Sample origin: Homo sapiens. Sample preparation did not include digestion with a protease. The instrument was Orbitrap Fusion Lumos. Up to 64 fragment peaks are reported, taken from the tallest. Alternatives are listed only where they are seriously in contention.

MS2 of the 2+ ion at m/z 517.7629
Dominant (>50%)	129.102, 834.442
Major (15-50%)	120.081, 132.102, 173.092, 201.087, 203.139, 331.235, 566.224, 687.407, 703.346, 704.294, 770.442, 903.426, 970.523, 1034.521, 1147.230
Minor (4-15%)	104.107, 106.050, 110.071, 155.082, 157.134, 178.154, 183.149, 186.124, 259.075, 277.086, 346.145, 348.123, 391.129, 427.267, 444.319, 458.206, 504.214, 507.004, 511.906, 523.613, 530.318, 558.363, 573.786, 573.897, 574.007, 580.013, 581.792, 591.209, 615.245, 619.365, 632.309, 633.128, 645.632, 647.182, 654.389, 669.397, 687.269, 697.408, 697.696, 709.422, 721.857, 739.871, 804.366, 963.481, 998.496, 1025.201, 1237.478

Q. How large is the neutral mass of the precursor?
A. Neutral mass = 2 × (m/z − 1.00728) = 1033.511 Da.

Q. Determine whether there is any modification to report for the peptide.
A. Yes. The peptide carries the following: oxidation on M3.

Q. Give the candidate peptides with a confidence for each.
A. AEM[Oxidation]ENIKAI, probability 99%

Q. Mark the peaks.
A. y1 = 132.102; a2 = 173.092; b2 = 201.087; y2 = 203.139; int(EM[Oxidation]-H2O) = 259.075; int(EM[Oxidation]) = 277.086; y3 = 331.235; b3 = 348.123; int(M[Oxidation]EN) = 391.129; int(NIKA) = 427.267; y4 = 444.319; int(M[Oxidation]ENI) = 504.214; y5 = 558.363; b5 = 591.209; y6-H2O = 669.397; b6-NH3 = 687.269; y6 = 687.407; b6 = 704.294; y7-CH4SO = 770.442; y7 = 834.442; b8 = 903.426; y8 = 963.481; precursor = 1034.521

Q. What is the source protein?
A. Rab GTPase-binding effector protein 1 (RABEP1, Q15276), residues 83 to 91.

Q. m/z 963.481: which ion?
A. The signal at m/z 963.481 corresponds to y8, namely the last 8 residues (EMENIKAI), charge 1+.

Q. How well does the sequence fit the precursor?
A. Compared with the calculated m/z (517.7630), the error amounts to -0.1 ppm.

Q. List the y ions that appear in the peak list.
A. y1, y2, y3, y4, y5, y6, y7 and y8.